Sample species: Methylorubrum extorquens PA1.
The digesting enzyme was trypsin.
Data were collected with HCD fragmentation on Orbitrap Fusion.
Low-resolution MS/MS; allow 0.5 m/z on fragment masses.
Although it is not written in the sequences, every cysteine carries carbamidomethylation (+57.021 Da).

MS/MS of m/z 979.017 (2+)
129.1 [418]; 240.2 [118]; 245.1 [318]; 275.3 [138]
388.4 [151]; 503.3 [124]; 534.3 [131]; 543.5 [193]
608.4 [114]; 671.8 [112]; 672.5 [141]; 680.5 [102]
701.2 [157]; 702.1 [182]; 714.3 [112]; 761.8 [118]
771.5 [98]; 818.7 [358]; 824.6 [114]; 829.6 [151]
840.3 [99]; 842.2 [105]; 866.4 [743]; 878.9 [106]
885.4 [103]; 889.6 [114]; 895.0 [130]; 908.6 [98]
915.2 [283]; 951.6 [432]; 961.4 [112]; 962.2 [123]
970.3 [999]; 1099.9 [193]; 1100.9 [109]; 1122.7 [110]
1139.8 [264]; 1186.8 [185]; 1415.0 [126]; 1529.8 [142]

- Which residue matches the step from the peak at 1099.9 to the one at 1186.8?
  Delta = 86.9; match: serine (S) (residue mass 87.0).

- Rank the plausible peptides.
  1) VAEKDGGNSPAISLDDIKK	0.99

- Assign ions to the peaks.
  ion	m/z
y1-H2O	129.1
y2	275.3
y3	388.4
y4	503.3
b5	543.5
b8	771.5
y7	818.7
y16 2+	829.6
b17 2+	842.2
y17-H2O 2+	885.4
precursor-H2O 2+	970.3
y10	1099.9
y10 iso1	1100.9
b12-NH3	1122.7
b12	1139.8
y11	1186.8
y14	1415.0
y15	1529.8